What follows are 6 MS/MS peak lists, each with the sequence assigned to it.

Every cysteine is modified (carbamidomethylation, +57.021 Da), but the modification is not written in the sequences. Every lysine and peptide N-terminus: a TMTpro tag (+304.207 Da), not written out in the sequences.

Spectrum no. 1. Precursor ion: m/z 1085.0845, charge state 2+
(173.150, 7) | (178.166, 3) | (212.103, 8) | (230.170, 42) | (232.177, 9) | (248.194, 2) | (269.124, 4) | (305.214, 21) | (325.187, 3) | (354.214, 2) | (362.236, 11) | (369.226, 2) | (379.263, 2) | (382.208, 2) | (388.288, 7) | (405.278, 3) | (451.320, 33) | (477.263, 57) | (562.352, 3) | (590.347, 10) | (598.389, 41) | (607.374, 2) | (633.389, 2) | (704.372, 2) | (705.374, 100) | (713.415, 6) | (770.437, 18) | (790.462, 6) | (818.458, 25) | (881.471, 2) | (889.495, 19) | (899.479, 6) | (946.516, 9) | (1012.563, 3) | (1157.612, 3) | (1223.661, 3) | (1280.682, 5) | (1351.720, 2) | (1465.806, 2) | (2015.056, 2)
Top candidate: GDLDIAGPNLEGDFK (99%)
Theoretical neutral mass: 2168.1610 Da | Observed mass: 2168.154 Da
Fragment assignments:
(173.150, 7) unassigned | (178.166, 3) unassigned | (212.103, 8) int. PN | (230.170, 42) unassigned | (232.177, 9) unassigned | (248.194, 2) unassigned | (269.124, 4) int. GPN | (305.214, 21) tag ion | (325.187, 3) int. PNL | (354.214, 2) unassigned | (362.236, 11) b1 | (369.226, 2) unassigned | (379.263, 2) unassigned | (382.208, 2) int. GPNL | (388.288, 7) unassigned | (405.278, 3) unassigned | (451.320, 33) y1 | (477.263, 57) b2 | (562.352, 3) a3 | (590.347, 10) b3 | (598.389, 41) y2 | (607.374, 2) unassigned | (633.389, 2) unassigned | (704.372, 2) unassigned | (705.374, 100) b4 | (713.415, 6) y3 | (770.437, 18) y4 | (790.462, 6) a5 | (818.458, 25) b5 | (881.471, 2) y5-18 | (889.495, 19) b6 | (899.479, 6) y5 | (946.516, 9) b7 | (1012.563, 3) y6 | (1157.612, 3) b9 | (1223.661, 3) y8 | (1280.682, 5) y9 | (1351.720, 2) y10 | (1465.806, 2) unassigned | (2015.056, 2) unassigned

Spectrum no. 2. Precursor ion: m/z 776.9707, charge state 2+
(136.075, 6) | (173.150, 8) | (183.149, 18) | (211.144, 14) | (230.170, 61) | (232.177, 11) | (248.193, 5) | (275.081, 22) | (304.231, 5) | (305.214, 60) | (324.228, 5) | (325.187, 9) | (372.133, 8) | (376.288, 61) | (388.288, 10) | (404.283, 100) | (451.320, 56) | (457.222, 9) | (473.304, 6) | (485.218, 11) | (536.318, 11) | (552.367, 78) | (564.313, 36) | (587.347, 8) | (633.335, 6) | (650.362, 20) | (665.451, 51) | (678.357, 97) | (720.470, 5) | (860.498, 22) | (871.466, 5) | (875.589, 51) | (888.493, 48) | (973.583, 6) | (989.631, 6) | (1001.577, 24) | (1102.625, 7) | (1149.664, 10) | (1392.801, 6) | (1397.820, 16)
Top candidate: VCNPIITK (99%)
Theoretical neutral mass: 1551.9304 Da | Observed mass: 1551.927 Da
Fragment assignments:
(136.075, 6) unassigned | (173.150, 8) unassigned | (183.149, 18) int. PI-28 | (211.144, 14) int. PI | (230.170, 61) unassigned | (232.177, 11) unassigned | (248.193, 5) unassigned | (275.081, 22) int. CN | (304.231, 5) unassigned | (305.214, 60) tag ion | (324.228, 5) int. PII | (325.187, 9) int. NPI | (372.133, 8) int. CNP | (376.288, 61) a1 | (388.288, 10) unassigned | (404.283, 100) b1 | (451.320, 56) y1 | (457.222, 9) unassigned | (473.304, 6) unassigned | (485.218, 11) int. CNPI | (536.318, 11) a2 | (552.367, 78) y2 | (564.313, 36) b2 | (587.347, 8) unassigned | (633.335, 6) unassigned | (650.362, 20) a3 | (665.451, 51) y3 | (678.357, 97) b3 | (720.470, 5) unassigned | (860.498, 22) a5 | (871.466, 5) b5-17 | (875.589, 51) y5 | (888.493, 48) b5 | (973.583, 6) a6 | (989.631, 6) y6 | (1001.577, 24) b6 | (1102.625, 7) b7 | (1149.664, 10) y7 | (1392.801, 6) unassigned | (1397.820, 16) unassigned

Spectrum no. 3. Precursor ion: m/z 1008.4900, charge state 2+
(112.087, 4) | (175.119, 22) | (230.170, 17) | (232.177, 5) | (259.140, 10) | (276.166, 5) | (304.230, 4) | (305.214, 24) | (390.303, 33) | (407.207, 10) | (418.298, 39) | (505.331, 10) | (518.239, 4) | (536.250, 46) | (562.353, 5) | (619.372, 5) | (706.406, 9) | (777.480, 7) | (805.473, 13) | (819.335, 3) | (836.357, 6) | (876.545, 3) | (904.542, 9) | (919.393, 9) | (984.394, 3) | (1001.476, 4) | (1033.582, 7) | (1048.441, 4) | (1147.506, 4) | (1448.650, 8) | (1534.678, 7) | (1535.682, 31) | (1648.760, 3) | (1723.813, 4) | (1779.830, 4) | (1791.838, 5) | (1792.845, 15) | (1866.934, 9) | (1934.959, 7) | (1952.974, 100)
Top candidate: ISGGSVVEM(ox)QGDEMTR (99%)
Theoretical neutral mass: 2014.9624 Da | Observed mass: 2014.965 Da
Fragment assignments:
(112.087, 4) R-17 immonium | (175.119, 22) y1 | (230.170, 17) unassigned | (232.177, 5) unassigned | (259.140, 10) y2-17 | (276.166, 5) y2 | (304.230, 4) unassigned | (305.214, 24) tag ion | (390.303, 33) a1 | (407.207, 10) y3 | (418.298, 39) b1 | (505.331, 10) b2 | (518.239, 4) y4-18 | (536.250, 46) y4 | (562.353, 5) b3 | (619.372, 5) b4 | (706.406, 9) b5 | (777.480, 7) a6 | (805.473, 13) b6 | (819.335, 3) y7-17 | (836.357, 6) y7 | (876.545, 3) a7 | (904.542, 9) b7 | (919.393, 9) y8-64 | (984.394, 3) unassigned | (1001.476, 4) unassigned | (1033.582, 7) b8 | (1048.441, 4) y9-64 | (1147.506, 4) y10-64 | (1448.650, 8) unassigned | (1534.678, 7) y15-64 | (1535.682, 31) unassigned | (1648.760, 3) unassigned | (1723.813, 4) unassigned | (1779.830, 4) unassigned | (1791.838, 5) unassigned | (1792.845, 15) unassigned | (1866.934, 9) unassigned | (1934.959, 7) unassigned | (1952.974, 100) unassigned

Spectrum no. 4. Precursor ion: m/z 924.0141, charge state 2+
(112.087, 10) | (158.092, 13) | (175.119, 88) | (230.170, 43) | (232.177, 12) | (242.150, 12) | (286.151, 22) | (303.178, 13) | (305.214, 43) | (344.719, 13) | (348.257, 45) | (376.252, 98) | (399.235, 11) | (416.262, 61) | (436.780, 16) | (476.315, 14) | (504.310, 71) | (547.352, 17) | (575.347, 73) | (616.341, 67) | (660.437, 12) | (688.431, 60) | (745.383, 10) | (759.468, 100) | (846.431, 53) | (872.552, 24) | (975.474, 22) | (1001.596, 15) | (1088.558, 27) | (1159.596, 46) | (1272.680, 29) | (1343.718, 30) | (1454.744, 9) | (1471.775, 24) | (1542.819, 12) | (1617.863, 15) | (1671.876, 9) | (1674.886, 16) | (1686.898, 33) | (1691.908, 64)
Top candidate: AQALAIETEAELQR (99%)
Theoretical neutral mass: 1846.0121 Da | Observed mass: 1846.014 Da
Fragment assignments:
(112.087, 10) R-17 immonium | (158.092, 13) y1-17 | (175.119, 88) y1 | (230.170, 43) unassigned | (232.177, 12) unassigned | (242.150, 12) int. LQ | (286.151, 22) y2-17 | (303.178, 13) y2 | (305.214, 43) tag ion | (344.719, 13) unassigned | (348.257, 45) a1 | (376.252, 98) b1 | (399.235, 11) y3-17 | (416.262, 61) y3 | (436.780, 16) unassigned | (476.315, 14) a2 | (504.310, 71) b2 | (547.352, 17) a3 | (575.347, 73) b3 | (616.341, 67) y5 | (660.437, 12) a4 | (688.431, 60) b4 | (745.383, 10) y6 | (759.468, 100) b5 | (846.431, 53) y7 | (872.552, 24) b6 | (975.474, 22) y8 | (1001.596, 15) b7 | (1088.558, 27) y9 | (1159.596, 46) y10 | (1272.680, 29) y11 | (1343.718, 30) y12 | (1454.744, 9) y13-17 | (1471.775, 24) y13 | (1542.819, 12) unassigned | (1617.863, 15) unassigned | (1671.876, 9) unassigned | (1674.886, 16) unassigned | (1686.898, 33) unassigned | (1691.908, 64) unassigned

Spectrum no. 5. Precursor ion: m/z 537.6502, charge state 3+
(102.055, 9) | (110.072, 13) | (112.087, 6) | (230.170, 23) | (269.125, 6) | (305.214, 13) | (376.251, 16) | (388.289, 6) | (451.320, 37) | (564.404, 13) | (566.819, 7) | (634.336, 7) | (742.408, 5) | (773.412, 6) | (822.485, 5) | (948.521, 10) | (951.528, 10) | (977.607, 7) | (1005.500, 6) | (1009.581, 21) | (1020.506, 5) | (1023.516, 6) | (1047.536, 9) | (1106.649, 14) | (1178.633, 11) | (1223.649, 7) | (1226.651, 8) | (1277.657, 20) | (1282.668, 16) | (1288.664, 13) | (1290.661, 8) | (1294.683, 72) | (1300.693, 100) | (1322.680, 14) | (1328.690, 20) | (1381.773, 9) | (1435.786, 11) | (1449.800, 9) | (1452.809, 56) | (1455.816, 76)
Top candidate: AEEREQIK (99%)
Theoretical neutral mass: 1609.9285 Da | Observed mass: 1609.929 Da
Fragment assignments:
(102.055, 9) E immonium | (110.072, 13) unassigned | (112.087, 6) R-17 immonium | (230.170, 23) unassigned | (269.125, 6) unassigned | (305.214, 13) tag ion | (376.251, 16) b1 | (388.289, 6) unassigned | (451.320, 37) y1 | (564.404, 13) y2 | (566.819, 7) unassigned | (634.336, 7) b3 | (742.408, 5) unassigned | (773.412, 6) b4-17 | (822.485, 5) unassigned | (948.521, 10) unassigned | (951.528, 10) unassigned | (977.607, 7) y5 | (1005.500, 6) unassigned | (1009.581, 21) unassigned | (1020.506, 5) unassigned | (1023.516, 6) unassigned | (1047.536, 9) b6 | (1106.649, 14) y6 | (1178.633, 11) unassigned | (1223.649, 7) unassigned | (1226.651, 8) unassigned | (1277.657, 20) unassigned | (1282.668, 16) unassigned | (1288.664, 13) unassigned | (1290.661, 8) unassigned | (1294.683, 72) unassigned | (1300.693, 100) unassigned | (1322.680, 14) unassigned | (1328.690, 20) unassigned | (1381.773, 9) unassigned | (1435.786, 11) unassigned | (1449.800, 9) unassigned | (1452.809, 56) unassigned | (1455.816, 76) unassigned

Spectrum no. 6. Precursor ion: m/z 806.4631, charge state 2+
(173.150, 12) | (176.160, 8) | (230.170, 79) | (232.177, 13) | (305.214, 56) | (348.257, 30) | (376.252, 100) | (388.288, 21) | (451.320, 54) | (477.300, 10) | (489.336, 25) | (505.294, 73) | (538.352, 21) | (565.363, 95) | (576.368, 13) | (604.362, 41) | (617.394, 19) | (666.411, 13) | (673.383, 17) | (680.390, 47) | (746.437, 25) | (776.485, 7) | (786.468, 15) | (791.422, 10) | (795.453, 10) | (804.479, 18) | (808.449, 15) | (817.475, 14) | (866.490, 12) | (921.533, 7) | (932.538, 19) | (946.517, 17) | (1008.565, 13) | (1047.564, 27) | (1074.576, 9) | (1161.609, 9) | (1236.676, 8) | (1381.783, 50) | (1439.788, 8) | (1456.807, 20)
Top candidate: ALQEAEQSK (99%)
Theoretical neutral mass: 1610.9125 Da | Observed mass: 1610.912 Da
Fragment assignments:
(173.150, 12) unassigned | (176.160, 8) unassigned | (230.170, 79) unassigned | (232.177, 13) unassigned | (305.214, 56) tag ion | (348.257, 30) a1 | (376.252, 100) b1 | (388.288, 21) unassigned | (451.320, 54) y1 | (477.300, 10) unassigned | (489.336, 25) b2 | (505.294, 73) unassigned | (538.352, 21) y2 | (565.363, 95) unassigned | (576.368, 13) unassigned | (604.362, 41) unassigned | (617.394, 19) b3 | (666.411, 13) y3 | (673.383, 17) unassigned | (680.390, 47) unassigned | (746.437, 25) b4 | (776.485, 7) unassigned | (786.468, 15) unassigned | (791.422, 10) unassigned | (795.453, 10) y4 | (804.479, 18) unassigned | (808.449, 15) unassigned | (817.475, 14) b5 | (866.490, 12) y5 | (921.533, 7) unassigned | (932.538, 19) unassigned | (946.517, 17) b6 | (1008.565, 13) unassigned | (1047.564, 27) unassigned | (1074.576, 9) b7 | (1161.609, 9) b8 | (1236.676, 8) y8 | (1381.783, 50) unassigned | (1439.788, 8) unassigned | (1456.807, 20) unassigned

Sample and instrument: Sample: Homo sapiens. The study profiled the effects of 46 drugs and 8 tool compounds with different levels of liver-injury concern on the secretome of HepaRG hepatocyte-like cells, using TMT-based proteomics. Intracellular thermal proteome profiling was used to link dysregulated mechanisms to extracellular markers. Digestion of the proteins employed trypsin.